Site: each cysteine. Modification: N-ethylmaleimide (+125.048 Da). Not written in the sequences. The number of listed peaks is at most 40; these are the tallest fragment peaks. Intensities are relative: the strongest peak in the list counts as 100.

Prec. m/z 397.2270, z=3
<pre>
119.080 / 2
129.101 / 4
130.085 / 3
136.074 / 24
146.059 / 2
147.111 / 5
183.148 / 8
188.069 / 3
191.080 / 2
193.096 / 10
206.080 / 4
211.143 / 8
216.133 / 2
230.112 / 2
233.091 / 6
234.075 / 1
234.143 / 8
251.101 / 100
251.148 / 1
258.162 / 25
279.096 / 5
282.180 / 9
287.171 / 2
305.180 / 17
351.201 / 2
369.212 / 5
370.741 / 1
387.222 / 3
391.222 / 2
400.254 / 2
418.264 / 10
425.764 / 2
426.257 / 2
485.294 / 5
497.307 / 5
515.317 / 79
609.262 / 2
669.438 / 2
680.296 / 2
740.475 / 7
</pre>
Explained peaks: y1 (147.111), y4 (400.254), y6 (669.438), y7 (740.475), y7^2 (370.741), y9^2 (485.294), y1-18 (129.101), y1-17 (130.085), y8-17^2 (426.257), a2 (193.096), precursor-18^3 (391.222), immonium Y (136.074)
Proposed peptide: GYTQALRPGVK, 0.90
Bond coverage: 5 of 10
Neutral mass: 1188.659 Da
Order taken from the database: G1-Y2, T3-Q4, L6-R7, P8-V10

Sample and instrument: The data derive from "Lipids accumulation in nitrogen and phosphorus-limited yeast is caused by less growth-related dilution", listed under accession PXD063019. The study covers Yarrowia lipolytica and Rhodotorula toruloides. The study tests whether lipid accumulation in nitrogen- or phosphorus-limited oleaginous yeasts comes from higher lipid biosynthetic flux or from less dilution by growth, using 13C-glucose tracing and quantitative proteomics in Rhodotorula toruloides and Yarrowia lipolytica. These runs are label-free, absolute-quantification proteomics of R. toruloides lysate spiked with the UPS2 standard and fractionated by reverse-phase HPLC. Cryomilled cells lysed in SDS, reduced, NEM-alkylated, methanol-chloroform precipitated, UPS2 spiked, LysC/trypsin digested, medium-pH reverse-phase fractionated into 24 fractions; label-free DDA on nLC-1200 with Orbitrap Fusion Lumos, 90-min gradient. Recorded for this sample: strain: IFO0880; material: cells; method: label-free data-dependent acquisition, Orbitrap Fusion Lumos. Cleaved with trypsin. Frag. method: HCD.